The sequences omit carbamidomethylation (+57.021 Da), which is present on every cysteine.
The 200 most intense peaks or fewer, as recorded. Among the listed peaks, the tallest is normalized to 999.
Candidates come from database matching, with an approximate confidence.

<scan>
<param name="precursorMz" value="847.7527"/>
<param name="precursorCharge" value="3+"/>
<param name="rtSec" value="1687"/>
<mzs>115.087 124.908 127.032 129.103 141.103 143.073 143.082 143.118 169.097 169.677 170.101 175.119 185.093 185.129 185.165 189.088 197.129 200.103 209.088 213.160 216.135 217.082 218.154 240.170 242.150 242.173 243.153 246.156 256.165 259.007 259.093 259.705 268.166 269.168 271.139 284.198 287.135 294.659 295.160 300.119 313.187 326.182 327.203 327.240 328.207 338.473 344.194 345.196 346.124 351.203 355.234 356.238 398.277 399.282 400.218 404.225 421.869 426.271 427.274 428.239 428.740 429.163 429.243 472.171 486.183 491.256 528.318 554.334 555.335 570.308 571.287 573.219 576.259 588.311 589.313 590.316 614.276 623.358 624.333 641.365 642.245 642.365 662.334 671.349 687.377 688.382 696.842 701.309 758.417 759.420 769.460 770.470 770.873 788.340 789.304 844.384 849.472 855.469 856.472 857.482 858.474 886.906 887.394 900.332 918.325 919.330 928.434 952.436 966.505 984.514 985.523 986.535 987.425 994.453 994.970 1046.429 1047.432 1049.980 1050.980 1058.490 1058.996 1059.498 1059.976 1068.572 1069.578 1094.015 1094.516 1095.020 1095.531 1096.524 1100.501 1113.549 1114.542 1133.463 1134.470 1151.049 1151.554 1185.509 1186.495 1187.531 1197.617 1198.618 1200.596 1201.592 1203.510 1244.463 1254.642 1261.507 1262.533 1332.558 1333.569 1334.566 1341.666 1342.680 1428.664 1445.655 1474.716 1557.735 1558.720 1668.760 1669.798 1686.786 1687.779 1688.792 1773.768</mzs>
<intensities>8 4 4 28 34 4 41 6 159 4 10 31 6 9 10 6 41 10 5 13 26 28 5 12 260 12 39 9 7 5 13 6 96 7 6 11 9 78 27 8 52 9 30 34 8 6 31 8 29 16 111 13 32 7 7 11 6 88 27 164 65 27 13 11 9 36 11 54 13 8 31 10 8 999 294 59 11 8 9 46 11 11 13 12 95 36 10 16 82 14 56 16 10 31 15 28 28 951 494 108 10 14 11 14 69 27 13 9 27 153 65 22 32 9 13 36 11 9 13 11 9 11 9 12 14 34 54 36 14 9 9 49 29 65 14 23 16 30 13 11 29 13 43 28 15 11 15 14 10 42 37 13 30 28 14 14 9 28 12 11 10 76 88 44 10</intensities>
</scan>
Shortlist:
1) AAVLAQSKPSDEGSSEEPAVPSGTAR, probability 0.99
Formula: C105H173N31O42
Precursor error: +0.3 ppm
Bonds covered: 21 of 25
Protein match: Rho GTPase-activating protein 36 (ARHGAP36, Q6ZRI8)
Protein positions: 484-509
Observed mass: 2540.236 Da
Labelled peaks: 115.087 = a2+, 141.103 = internal PA-CO, 143.082 = b2+, 169.097 = internal PA, 170.101 = internal PA M+1, 175.119 = y1+, 185.093 = internal PS, 185.129 = internal LA, 185.165 = internal VL-CO, 189.088 = internal SE-CO, 197.129 = internal VP, 200.103 = internal AQ, 213.160 = internal VL, 216.135 = internal SK, 217.082 = internal SE, 242.150 = b3+, 243.153 = b3+ M+1, 246.156 = y2+, 259.093 = internal EE, 268.166 = internal PAV, 269.168 = internal PAV M+1, 284.198 = internal AVL, 287.135 = internal AQS, 294.659 = y6++, 295.160 = y6++ M+1, 300.119 = internal PSD, 313.187 = internal LAQ, 327.240 = a4+, 344.194 = y7++, 346.124 = internal SEE, 355.234 = b4+, 356.238 = b4+ M+1, 398.277 = a5+, 399.282 = a5+ M+1, 400.218 = internal LAQS, 404.225 = y4+, 426.271 = b5+, 427.274 = b5+ M+1, 428.239 = y9++, 428.740 = y9++ M+1, 429.163 = internal PSDE, 429.243 = y9++ M+2, 486.183 = internal PSDEG, 491.256 = y5+, 554.334 = b6+, 555.335 = b6+ M+1, 570.308 = y6-H2O+, 571.287 = y6-NH3+, 573.219 = internal PSDEGS, 588.311 = y6+, 589.313 = y6+ M+1, 590.316 = y6+ M+2, 623.358 = b7-H2O+, 624.333 = b7-NH3+, 641.365 = b7+, 642.365 = b7+ M+1, 662.334 = b14-H2O++, 687.377 = y7+, 688.382 = y7+ M+1, 758.417 = y8+, 759.420 = y8+ M+1, 769.460 = b8+, 770.470 = b8+ M+1, 855.469 = y9+, 856.472 = y9+ M+1, 857.482 = y9+ M+2, 886.906 = y18++, 966.505 = y10-H2O+, 984.514 = y10+, 985.523 = y10+ M+1, 994.453 = y20++, 1049.980 = y21-NH3++, 1058.490 = y21++, 1058.996 = y21++ M+1, 1059.498 = y21++ M+2, 1068.572 = b11+, 1069.578 = b11+ M+1, 1094.015 = y22++, 1094.516 = y22++ M+1, 1095.020 = y22++ M+2, 1095.531 = y22++ M+3, 1113.549 = y11+, 1197.617 = b12+, 1198.618 = b12+ M+1, 1200.596 = y12+, 1201.592 = y12+ M+1, 1254.642 = b13+, 1341.666 = b14+, 1342.680 = b14+ M+1, 1557.735 = b16+, 1668.760 = b17-H2O+, 1686.786 = b17+, 1687.779 = b17+ M+1, 1688.792 = b17+ M+2

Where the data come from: Source organism: Homo sapiens. Proteins were cut into peptides with trypsin. Note that fragmentation was by HCD.